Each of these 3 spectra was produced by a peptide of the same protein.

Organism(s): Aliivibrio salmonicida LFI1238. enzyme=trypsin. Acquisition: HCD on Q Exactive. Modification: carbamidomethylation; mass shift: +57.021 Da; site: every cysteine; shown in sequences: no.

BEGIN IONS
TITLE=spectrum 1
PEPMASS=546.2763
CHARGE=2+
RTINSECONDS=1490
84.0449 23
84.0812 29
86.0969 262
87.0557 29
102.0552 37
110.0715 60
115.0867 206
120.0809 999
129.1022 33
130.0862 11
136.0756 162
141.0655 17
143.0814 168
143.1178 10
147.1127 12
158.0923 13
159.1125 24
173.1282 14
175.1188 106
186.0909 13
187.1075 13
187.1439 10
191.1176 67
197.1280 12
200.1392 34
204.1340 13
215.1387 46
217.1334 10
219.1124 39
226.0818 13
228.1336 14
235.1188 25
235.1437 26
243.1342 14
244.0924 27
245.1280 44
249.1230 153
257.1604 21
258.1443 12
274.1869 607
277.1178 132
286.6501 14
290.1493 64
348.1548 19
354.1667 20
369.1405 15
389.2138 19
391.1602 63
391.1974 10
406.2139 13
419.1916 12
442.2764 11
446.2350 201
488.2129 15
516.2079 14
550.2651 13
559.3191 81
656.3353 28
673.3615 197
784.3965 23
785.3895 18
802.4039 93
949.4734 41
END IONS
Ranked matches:
* AAFENIGDVR: near certain
Annotated peaks:
- imm(E-H2O), 84.0449
- imm(L/I), 86.0969
- imm(N), 87.0557
- imm(E), 102.0552
- a2, 115.0867
- imm(F), 120.0809
- b2, 143.0814
- y1-NH3, 158.0923
- y1, 175.1188
- AF-CO internal, 191.1176
- NI-CO internal, 200.1392
- AF internal, 219.1124
- EN-H2O internal, 226.0818
- NI internal, 228.1336
- EN internal, 244.0924
- FE-CO internal, 249.1230
- y2-NH3, 257.1604
- y2, 274.1869
- FE internal, 277.1178
- b3, 290.1493
- AFE internal, 348.1548
- y3, 389.2138
- FEN internal, 391.1602
- a4, 391.1974
- b4, 419.1916
- y4, 446.2350
- b5-NH3, 516.2079
- y5, 559.3191
- y6-NH3, 656.3353
- y6, 673.3615
- y7-H2O, 784.3965
- y7, 802.4039
- y8, 949.4734

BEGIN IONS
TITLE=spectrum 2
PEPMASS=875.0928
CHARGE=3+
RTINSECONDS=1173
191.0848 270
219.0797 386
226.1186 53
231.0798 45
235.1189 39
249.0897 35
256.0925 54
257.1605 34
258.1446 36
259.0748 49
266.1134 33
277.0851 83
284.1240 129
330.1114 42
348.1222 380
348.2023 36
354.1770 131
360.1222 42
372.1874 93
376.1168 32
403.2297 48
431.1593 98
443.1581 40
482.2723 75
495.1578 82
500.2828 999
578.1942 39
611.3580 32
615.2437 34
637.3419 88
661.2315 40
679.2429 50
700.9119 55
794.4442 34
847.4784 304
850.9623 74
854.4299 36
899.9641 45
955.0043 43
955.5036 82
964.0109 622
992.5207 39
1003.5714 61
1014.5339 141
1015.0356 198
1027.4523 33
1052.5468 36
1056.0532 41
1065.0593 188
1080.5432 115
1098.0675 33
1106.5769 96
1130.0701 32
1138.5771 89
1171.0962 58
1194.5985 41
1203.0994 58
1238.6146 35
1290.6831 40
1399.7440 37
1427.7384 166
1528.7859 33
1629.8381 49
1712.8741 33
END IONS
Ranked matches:
* M(ox)AEM(ox)TTPENADRLQGVPLHPGAQK: near certain
Annotated peaks:
- a2, 191.0848
- b2, 219.0797
- PGA internal, 226.1186
- M(ox)T-H2O internal, 231.0798
- HP internal, 235.1189
- M(ox)T internal, 249.0897
- y2-H2O, 257.1605
- y2-NH3, 258.1446
- EM(ox)-H2O internal, 259.0748
- EM(ox) internal, 277.0851
- b3-CH4SO, 284.1240
- b3-H2O, 330.1114
- b3, 348.1222
- PLH internal, 348.2023
- PGAQ internal, 354.1770
- y4, 403.2297
- b4-CH4SO, 431.1593
- b4, 495.1578
- y5, 500.2828
- b5-H2O, 578.1942
- y6, 637.3419
- b6-H2O, 679.2429
- y13^2+, 700.9119
- y8, 847.4784
- y16^2+, 850.9623
- y18-H2O^2+, 955.0043
- y18-NH3^2+, 955.5036
- y18^2+, 964.0109
- y10, 1003.5714
- y19^2+, 1014.5339
- y19^2+ iso1, 1015.0356
- y20-H2O^2+, 1056.0532
- y20^2+, 1065.0593
- y21-CH4SO^2+, 1106.5769
- y21-NH3^2+, 1130.0701
- y21^2+, 1138.5771
- y22-CH4SO^2+, 1171.0962
- y22^2+, 1203.0994
- y23^2+, 1238.6146

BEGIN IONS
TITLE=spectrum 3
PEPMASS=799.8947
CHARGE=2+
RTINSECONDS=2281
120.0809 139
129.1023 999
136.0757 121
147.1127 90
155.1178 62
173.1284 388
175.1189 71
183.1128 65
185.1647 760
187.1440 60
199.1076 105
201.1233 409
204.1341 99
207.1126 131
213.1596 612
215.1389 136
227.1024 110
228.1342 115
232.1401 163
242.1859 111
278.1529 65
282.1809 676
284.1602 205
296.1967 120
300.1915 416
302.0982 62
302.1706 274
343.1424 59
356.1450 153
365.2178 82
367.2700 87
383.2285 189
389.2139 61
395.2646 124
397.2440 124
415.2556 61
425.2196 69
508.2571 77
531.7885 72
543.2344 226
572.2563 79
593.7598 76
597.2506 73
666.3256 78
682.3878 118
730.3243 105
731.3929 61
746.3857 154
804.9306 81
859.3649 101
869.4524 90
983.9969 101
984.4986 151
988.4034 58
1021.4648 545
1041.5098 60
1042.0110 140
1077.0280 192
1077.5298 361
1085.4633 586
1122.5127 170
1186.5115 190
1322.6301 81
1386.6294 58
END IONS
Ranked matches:
* VLSITPEESAM(ox)FMK: near certain
Annotated peaks:
- imm(F), 120.0809
- y1-H2O, 129.1023
- y1, 147.1127
- a2, 185.1647
- b2, 213.1596
- y2, 278.1529
- b3-H2O, 282.1809
- SIT-H2O internal, 284.1602
- b3, 300.1915
- SIT internal, 302.1706
- PEE internal, 356.1450
- b4-H2O, 395.2646
- LSIT internal, 415.2556
- y3, 425.2196
- y4-CH4SO, 508.2571
- y9^2+, 543.2344
- y4, 572.2563
- y10^2+, 593.7598
- y6-CH4SO, 666.3256
- y6, 730.3243
- y7, 859.3649
- b8, 869.4524
- y8, 988.4034
- y9-CH4SO, 1021.4648
- y9, 1085.4633
- y10-CH4SO, 1122.5127
- y10, 1186.5115
- y12-CH4SO, 1322.6301
- y12, 1386.6294

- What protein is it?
  Immunogenic protein (VSAL_I1229, B6EJP9).

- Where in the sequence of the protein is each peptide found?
  VLSITPEESAMFMK (206-219), AAFENIGDVR (266-275), MAEMTTPENADRLQGVPLHPGAQK (280-303).

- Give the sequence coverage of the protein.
  That is 48 of 310 residues, so 15%.